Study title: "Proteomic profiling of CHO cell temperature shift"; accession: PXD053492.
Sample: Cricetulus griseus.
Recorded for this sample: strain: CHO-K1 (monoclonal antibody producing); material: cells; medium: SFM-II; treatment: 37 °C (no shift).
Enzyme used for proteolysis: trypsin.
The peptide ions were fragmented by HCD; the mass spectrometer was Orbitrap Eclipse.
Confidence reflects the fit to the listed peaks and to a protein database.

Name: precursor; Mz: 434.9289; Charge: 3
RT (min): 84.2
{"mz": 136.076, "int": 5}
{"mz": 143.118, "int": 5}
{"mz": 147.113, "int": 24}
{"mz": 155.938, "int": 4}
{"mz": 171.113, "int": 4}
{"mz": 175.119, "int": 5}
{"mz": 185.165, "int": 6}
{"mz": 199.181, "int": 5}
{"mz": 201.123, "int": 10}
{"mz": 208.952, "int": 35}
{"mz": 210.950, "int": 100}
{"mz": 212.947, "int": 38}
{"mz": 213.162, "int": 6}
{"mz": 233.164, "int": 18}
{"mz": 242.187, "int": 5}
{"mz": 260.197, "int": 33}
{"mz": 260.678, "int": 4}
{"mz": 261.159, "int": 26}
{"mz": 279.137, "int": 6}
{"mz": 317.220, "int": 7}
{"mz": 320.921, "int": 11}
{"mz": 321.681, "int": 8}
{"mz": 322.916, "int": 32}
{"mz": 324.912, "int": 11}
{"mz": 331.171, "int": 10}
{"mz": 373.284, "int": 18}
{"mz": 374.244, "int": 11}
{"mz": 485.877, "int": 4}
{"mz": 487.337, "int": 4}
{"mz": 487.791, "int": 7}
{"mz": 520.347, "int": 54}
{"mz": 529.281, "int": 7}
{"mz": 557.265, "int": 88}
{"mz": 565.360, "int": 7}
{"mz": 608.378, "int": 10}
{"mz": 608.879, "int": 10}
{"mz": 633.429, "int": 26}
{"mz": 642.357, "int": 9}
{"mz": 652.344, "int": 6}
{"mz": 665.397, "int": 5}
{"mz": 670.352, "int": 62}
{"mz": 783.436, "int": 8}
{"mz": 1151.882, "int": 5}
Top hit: SSRPEIIFLLK
Confidence: 0.99
Formula: C61H103N15O16
Precursor error: -4.5 ppm
Matched intensity: 57%
Cleavages seen: 8 of 10
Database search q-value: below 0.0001
Protein match: Sister chromatid cohesion protein DCC1 (LOC118237659, A0A9J7GJK9)
Order not shown by the fragments: S2-R3, P4-E5
Marked peaks: y1 147.113, y2 260.197, y3 373.284, y4 520.347, y4^2 260.678, y5 633.429, y5^2 317.220, y10^2 608.378, b3 331.171, b5 557.265, b5^2 279.137, b6 670.352, b7 783.436, y2-18 242.187, b6-18 652.344, a6 642.357, internal IF-28 233.164, internal IF 261.159, internal IIF 374.244, y10^2 M+1 608.879